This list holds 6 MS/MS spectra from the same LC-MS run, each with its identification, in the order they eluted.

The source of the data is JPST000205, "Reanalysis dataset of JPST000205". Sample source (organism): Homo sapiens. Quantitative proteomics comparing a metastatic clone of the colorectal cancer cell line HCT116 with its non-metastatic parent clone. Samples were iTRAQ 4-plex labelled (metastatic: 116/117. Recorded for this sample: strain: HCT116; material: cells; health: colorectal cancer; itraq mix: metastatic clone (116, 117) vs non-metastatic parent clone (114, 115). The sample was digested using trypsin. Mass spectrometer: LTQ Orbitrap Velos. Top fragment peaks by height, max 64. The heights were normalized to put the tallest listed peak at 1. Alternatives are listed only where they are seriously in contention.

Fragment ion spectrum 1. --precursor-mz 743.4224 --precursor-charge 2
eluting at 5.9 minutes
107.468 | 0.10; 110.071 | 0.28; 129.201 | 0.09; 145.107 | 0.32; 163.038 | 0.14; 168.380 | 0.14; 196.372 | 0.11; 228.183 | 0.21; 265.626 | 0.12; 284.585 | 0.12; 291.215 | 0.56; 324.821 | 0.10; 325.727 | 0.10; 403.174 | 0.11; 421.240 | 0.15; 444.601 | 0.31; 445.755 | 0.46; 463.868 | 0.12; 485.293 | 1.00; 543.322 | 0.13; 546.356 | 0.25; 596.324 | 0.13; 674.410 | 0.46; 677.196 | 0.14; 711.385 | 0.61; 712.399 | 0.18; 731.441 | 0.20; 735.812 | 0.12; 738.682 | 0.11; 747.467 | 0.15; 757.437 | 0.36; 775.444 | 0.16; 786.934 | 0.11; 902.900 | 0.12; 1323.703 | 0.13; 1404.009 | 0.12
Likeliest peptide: (itraq4)-K(itraq4)EQTPEHGK(itraq4)
How sure: 0.98
Not ruled out: none found
Matched intensity: 56%
Backbone bonds with an ion: 5 of 8
Measured neutral mass: 1484.830 Da
Order not shown by the fragments: K1-E2, P5-E6, H7-G8
Fragment annotation: 110.07 is immonium H; 145.11 is cleaved tag; 291.22 is y1; 485.29 is y3; 546.36 is b2; 596.32 is y4-H2O; 674.41 is b3; 711.39 is y5; 712.40 is y5 13C; 747.47 is a4; 757.44 is b4-H2O; 775.44 is b4

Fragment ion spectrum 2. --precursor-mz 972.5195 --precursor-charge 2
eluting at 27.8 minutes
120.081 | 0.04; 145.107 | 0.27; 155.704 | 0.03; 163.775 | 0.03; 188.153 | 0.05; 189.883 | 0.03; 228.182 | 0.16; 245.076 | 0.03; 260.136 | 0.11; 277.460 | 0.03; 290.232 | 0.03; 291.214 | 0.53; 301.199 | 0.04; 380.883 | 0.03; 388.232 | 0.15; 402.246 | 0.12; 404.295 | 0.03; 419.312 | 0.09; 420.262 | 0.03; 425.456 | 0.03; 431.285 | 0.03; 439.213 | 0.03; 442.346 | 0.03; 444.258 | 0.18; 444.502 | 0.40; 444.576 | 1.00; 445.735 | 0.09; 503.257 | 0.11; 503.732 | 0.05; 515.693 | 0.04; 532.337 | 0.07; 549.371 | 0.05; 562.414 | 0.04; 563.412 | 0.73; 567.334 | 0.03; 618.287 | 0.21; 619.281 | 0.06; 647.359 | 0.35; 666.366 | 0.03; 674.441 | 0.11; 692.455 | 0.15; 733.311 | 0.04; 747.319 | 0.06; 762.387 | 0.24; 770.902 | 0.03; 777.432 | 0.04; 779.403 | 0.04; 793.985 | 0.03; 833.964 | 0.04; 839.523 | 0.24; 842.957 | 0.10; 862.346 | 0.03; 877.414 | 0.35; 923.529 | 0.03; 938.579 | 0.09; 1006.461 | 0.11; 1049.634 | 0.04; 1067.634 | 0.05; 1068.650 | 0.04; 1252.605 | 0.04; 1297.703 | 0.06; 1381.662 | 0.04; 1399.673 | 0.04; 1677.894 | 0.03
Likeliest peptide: (itraq4)-DK(itraq4)DDDEVFEK(itraq4)K(itraq4)
How sure: 0.99
Not ruled out: none found
Matched intensity: 57%
Backbone bonds with an ion: 10 of 10
Measured neutral mass: 1943.024 Da
Order not shown by the fragments: none
Fragment annotation: 120.08 is immonium F; 145.11 is cleaved tag; 245.08 is int. DE; 260.14 is b1; 291.21 is y1; 388.23 is int. K(itraq4)D; 402.25 is int. EK(itraq4); 439.21 is b5++; 503.26 is int. K(itraq4)DD; 503.73 is b6++; 532.34 is b2; 563.41 is y2; 618.29 is b8-NH3++; 647.36 is b3; 674.44 is y3-H2O; 692.46 is y3; 762.39 is b4; 839.52 is y4; 842.96 is y10++; 877.41 is b5; 1006.46 is b6; 1049.63 is y6-H2O; 1067.63 is y6; 1068.65 is y6 13C; 1252.61 is b8

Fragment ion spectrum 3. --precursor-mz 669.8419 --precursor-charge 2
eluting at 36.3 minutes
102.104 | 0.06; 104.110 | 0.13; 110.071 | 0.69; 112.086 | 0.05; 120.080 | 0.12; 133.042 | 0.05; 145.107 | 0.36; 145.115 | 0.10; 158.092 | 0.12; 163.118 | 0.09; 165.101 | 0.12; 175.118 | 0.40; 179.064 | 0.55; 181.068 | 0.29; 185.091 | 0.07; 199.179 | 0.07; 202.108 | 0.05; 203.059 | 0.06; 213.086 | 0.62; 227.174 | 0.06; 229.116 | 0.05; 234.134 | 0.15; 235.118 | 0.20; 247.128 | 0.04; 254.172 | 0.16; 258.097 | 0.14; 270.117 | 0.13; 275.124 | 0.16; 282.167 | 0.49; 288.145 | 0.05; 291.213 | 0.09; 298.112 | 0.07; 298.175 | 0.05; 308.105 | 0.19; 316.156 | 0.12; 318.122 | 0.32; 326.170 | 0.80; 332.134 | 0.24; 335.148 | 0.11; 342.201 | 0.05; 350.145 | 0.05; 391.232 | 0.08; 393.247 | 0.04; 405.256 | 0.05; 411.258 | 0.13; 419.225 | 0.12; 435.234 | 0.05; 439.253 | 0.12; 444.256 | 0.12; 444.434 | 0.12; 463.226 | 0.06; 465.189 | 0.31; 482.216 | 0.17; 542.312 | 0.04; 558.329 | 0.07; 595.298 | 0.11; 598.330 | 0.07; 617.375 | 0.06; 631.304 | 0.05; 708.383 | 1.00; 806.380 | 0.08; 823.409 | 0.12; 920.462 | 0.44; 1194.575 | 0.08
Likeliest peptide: (itraq4)-HHPDLIFC(cam)R
How sure: 0.99
Not ruled out: none found
Matched intensity: 70%
Backbone bonds with an ion: 8 of 8
Measured neutral mass: 1337.669 Da
Order not shown by the fragments: none
Fragment annotation: 110.07 is immonium H; 112.09 is immonium R-NH3; 120.08 is immonium F; 133.04 is immonium C(cam); 145.11 is cleaved tag; 158.09 is y1-NH3; 175.12 is y1; 185.09 is int. PD-CO; 199.18 is int. LI-CO; 213.09 is int. PD; 227.17 is int. LI; 229.12 is int. DL; 235.12 is int. HP; 254.17 is a1; 282.17 is b1; 308.11 is int. FC(cam); 316.16 is b4++; 318.12 is y2-NH3; 326.17 is int. PDL; 335.15 is y2; 342.20 is int. DLI; 350.15 is int. HPD; 391.23 is a2; 419.23 is b2; 439.25 is int. PDLI; 463.23 is int. HPDL; 465.19 is y3-NH3; 482.22 is y3; 595.30 is y4; 631.30 is b4; 708.38 is y5; 806.38 is y6-NH3; 823.41 is y6; 920.46 is y7

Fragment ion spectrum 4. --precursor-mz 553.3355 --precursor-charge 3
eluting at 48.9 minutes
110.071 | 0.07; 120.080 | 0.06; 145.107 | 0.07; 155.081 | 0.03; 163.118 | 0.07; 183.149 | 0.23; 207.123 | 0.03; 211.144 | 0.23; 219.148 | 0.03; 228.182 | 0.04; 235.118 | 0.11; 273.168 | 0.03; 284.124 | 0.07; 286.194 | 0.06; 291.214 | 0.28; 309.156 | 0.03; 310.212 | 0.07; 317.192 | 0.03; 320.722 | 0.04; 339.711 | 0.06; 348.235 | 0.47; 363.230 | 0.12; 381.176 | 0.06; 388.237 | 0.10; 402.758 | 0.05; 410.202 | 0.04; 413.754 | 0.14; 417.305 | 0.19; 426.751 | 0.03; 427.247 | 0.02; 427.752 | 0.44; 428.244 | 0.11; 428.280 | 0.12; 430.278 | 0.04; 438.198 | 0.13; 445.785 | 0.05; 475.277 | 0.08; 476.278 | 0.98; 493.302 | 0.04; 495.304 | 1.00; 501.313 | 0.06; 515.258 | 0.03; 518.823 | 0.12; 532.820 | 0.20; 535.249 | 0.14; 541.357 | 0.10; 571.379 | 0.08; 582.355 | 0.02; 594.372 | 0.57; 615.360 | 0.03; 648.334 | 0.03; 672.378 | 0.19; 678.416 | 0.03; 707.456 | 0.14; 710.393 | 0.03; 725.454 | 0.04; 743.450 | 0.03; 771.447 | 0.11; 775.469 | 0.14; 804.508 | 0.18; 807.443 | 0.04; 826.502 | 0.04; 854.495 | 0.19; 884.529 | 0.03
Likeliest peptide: (itraq4)-K(itraq4)PGPGEPLVFGK(itraq4)
How sure: 0.99
Not ruled out: none found
Matched intensity: 73%
Backbone bonds with an ion: 9 of 11
Measured neutral mass: 1656.985 Da
Order not shown by the fragments: P2-G3, P4-G5
Fragment annotation: 120.08 is immonium F; 145.11 is cleaved tag; 155.08 is int. PG; 183.15 is int. PL-CO; 211.14 is int. PL; 284.12 is int. PGE; 286.19 is b3++; 291.21 is y1; 309.16 is int. PGPG; 310.21 is int. PLV; 348.24 is y2; 363.23 is b5++; 381.18 is int. PGEP; 402.76 is y6++; 417.31 is b1; 427.75 is b6++; 438.20 is int. PGPGE; 476.28 is b7++; 495.30 is y3; 532.82 is b8++; 535.25 is int. PGPGEP; 571.38 is b3; 582.36 is b9++; 594.37 is y4; 707.46 is y5; 725.45 is b5; 804.51 is y6; 826.50 is a6; 854.50 is b6

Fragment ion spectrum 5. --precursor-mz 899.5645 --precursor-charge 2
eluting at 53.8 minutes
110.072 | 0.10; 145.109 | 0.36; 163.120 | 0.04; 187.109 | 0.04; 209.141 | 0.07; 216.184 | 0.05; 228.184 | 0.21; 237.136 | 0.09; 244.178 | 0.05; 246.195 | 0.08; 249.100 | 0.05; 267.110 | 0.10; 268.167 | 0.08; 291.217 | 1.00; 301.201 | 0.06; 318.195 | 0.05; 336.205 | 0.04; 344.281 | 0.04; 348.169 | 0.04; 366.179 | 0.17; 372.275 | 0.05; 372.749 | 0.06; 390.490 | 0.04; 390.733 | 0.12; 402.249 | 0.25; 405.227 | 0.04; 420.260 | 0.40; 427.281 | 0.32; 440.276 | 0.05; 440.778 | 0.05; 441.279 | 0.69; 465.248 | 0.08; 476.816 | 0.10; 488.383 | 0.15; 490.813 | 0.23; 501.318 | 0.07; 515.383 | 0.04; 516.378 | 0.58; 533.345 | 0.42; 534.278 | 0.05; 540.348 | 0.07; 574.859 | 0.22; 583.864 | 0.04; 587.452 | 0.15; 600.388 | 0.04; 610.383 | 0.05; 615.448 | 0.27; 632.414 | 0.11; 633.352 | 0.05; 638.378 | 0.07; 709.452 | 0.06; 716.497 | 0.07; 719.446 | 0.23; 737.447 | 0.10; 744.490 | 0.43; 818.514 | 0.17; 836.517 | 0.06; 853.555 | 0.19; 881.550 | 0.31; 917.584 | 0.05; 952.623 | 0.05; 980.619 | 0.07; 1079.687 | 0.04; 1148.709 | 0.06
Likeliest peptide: (itraq4)-VK(itraq4)VEHVVSVLEK(itraq4)
How sure: 0.99
Not ruled out: none found
Matched intensity: 74%
Backbone bonds with an ion: 11 of 11
Measured neutral mass: 1797.114 Da
Order not shown by the fragments: none
Fragment annotation: 110.07 is immonium H; 145.11 is cleaved tag; 187.11 is int. VS; 209.14 is int. HV-CO; 216.18 is a1; 237.14 is int. HV; 244.18 is b1; 249.10 is int. EH-H2O; 267.11 is int. EH; 291.22 is y1; 336.21 is int. HVV; 344.28 is int. K(itraq4)V-CO; 348.17 is int. VEH-H2O; 366.18 is int. VEH; 372.28 is int. K(itraq4)V; 402.25 is y2-H2O; 420.26 is y2; 465.25 is int. VEHV; 488.38 is a2; 490.81 is b6++; 501.32 is int. K(itraq4)VE; 516.38 is b2; 533.35 is y3; 540.35 is b7++; 574.86 is b8-H2O++; 583.86 is b8++; 587.45 is a3; 615.45 is b3; 632.41 is y4; 638.38 is int. K(itraq4)VEH; 716.50 is a4; 719.45 is y5; 744.49 is b4; 818.51 is y6; 853.56 is a5; 881.55 is b5; 917.58 is y7; 952.62 is a6; 980.62 is b6; 1079.69 is b7; 1148.71 is b8-H2O

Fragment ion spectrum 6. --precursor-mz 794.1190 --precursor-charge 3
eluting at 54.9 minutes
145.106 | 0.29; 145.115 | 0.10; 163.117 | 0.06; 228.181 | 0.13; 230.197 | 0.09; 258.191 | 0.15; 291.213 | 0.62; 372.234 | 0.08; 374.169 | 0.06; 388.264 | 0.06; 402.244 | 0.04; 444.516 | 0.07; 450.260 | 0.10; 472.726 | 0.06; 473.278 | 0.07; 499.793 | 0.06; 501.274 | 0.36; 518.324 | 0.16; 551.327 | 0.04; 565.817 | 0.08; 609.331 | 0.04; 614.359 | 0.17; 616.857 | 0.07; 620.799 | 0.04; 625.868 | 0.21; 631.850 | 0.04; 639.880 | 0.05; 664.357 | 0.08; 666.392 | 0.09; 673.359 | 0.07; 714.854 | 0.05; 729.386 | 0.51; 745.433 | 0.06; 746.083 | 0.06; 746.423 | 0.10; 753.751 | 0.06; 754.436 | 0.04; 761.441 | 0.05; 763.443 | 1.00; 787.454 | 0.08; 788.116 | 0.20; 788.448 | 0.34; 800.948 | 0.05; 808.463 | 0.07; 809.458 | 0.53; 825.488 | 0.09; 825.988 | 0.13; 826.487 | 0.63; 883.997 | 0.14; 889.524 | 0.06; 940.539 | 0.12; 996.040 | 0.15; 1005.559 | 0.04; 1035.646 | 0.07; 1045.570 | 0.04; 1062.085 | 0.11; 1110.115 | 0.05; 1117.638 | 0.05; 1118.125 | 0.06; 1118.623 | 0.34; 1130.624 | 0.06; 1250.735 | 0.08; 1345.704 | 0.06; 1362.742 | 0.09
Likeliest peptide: (itraq4)-LNEIDK(itraq4)ESQK(itraq4)PFEVK(itraq4)
How sure: 0.99
Not ruled out: none found
Matched intensity: 77%
Backbone bonds with an ion: 12 of 14
Measured neutral mass: 2379.335 Da
Order not shown by the fragments: K6-E7, F12-E13
Fragment annotation: 145.11 is cleaved tag; 230.20 is a1; 258.19 is b1; 291.21 is y1; 372.23 is b2; 374.17 is int. PFE; 402.24 is int. K(itraq4)E; 473.28 is a3; 501.27 is b3; 518.32 is y6++; 565.82 is b7++; 609.33 is b8++; 614.36 is b4; 616.86 is y8-H2O++; 625.87 is y8++; 664.36 is b9-H2O++; 666.39 is y4; 673.36 is b9++; 729.39 is b5; 745.43 is y5-H2O; 746.42 is y5-NH3; 763.44 is y5; 788.12 is prec-H2O+++; 788.45 is prec-NH3+++; 800.95 is b10-NH3++; 809.46 is b10++; 826.49 is y10++; 884.00 is y11++; 940.54 is y12++; 996.04 is b13++; 1035.65 is y6; 1045.57 is b14++; 1062.09 is y14++; 1130.62 is b7; 1250.74 is y8; 1345.70 is b9; 1362.74 is y9-NH3